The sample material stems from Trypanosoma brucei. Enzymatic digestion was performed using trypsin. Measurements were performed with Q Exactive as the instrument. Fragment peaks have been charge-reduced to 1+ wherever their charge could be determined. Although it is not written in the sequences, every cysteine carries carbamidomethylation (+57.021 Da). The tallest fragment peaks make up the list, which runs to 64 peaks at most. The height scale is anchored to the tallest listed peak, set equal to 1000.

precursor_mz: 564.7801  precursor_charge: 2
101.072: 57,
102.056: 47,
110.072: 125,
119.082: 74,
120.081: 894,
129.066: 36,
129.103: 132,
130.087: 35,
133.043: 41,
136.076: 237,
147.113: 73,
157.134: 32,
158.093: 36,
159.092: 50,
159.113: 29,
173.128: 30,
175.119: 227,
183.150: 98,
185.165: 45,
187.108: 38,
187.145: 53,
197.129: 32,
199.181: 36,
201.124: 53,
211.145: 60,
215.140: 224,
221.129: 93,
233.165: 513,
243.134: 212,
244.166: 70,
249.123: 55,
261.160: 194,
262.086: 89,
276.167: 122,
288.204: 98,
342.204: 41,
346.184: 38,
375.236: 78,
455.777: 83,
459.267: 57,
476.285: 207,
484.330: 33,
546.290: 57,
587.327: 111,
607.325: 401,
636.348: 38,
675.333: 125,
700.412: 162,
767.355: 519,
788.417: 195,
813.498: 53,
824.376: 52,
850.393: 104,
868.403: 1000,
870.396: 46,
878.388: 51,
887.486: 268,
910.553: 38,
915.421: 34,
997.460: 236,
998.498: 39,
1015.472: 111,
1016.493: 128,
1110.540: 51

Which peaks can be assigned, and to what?
* 175.12 = y1
* 288.20 = y2
* 375.24 = y3
* 476.29 = y4
* 607.33 = y5
* 767.36 = y6
* 868.40 = y7
* 1015.47 = y8
* 261.16 = b2
* 158.09 = y1-NH3
* 850.39 = y7-H2O
* 997.46 = y8-H2O
* 233.17 = a2
* 173.13 = int. SL-CO
* 201.12 = int. SL
* 221.13 = int. FT-CO
* 249.12 = int. FT
* 262.09 = int. TC
* 120.08 = imm(F)
* 133.04 = imm(C(cam))

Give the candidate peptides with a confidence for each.
LFTCMTSLR, probability 99%